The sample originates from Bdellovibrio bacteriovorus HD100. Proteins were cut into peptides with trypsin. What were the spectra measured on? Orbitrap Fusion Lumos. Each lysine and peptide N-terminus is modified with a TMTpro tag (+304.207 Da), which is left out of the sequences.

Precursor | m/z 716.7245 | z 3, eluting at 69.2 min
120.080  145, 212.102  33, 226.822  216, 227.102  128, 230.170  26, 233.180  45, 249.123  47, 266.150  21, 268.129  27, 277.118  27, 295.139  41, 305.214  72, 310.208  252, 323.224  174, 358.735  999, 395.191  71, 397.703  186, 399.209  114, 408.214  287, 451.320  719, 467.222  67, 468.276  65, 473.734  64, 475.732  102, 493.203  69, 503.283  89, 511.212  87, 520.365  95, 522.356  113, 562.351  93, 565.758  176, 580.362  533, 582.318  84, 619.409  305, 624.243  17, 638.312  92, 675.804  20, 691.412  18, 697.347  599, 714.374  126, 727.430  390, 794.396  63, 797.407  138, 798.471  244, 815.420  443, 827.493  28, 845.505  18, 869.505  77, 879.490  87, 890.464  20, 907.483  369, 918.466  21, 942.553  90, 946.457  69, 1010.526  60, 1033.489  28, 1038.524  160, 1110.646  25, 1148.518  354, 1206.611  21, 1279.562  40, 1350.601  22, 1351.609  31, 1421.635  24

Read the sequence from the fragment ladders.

The precursor at m/z 716.7245 with charge 3+ has a neutral mass of 2147.152 Da.

The y ladder begins at 19.018 (water plus a proton) and is read from the C-terminus:
y1 451.320: +432.302 = K(+304.21)
y2 522.356: +71.036 = A
y3 619.409: +97.053 = P
y5 845.505: +226.096 = a gap that fits E + P (order open)
y6 942.553: +97.048 = P
y8 1110.646: +168.093 = a gap that fits A + P (order open)
Gap from the last y ion to MH+: 1037.51 = a gap, not read here

Series: b; read from: N-terminus; start: a proton (1.007):
b1 468.276: +467.269 = Y with the terminal +304.21
b2 582.318: +114.042 = N
b3 697.347: +115.029 = D
b4 794.396: +97.049 = P
b5 907.483: +113.087 = L/I
b6 1038.524: +131.041 = M
b8 1206.611: +168.087 = a gap that fits A + P (order open)

Together the steps give YNDPLM(168.087 Da)P(226.096 Da)PAK, with each open stretch written as its mass. Any L could be I.

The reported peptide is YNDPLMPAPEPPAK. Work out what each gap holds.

- PA: calculated 168.090, observed 168.087
- EP: calculated 226.095, observed 226.096
Whole peptide: calculated 2147.158 Da, measured 2147.152.

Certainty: very high, 99%
Identified fragments: [(227.10, "internal-PE"), (266.15, "internal-PAP"), (305.21, "whole tag"), (310.21, "y3^2"), (358.74, "y4^2"), (395.19, "internal-PAPE"), (451.32, "y1"), (468.28, "b1"), (522.36, "y2"), (582.32, "b2"), (619.41, "y3"), (697.35, "b3"), (794.40, "b4"), (827.49, "y5-H2O"), (845.51, "y5"), (879.49, "a5"), (890.46, "b5-NH3"), (907.48, "b5"), (942.55, "y6"), (1010.53, "a6"), (1038.52, "b6"), (1110.65, "y8"), (1206.61, "b8")]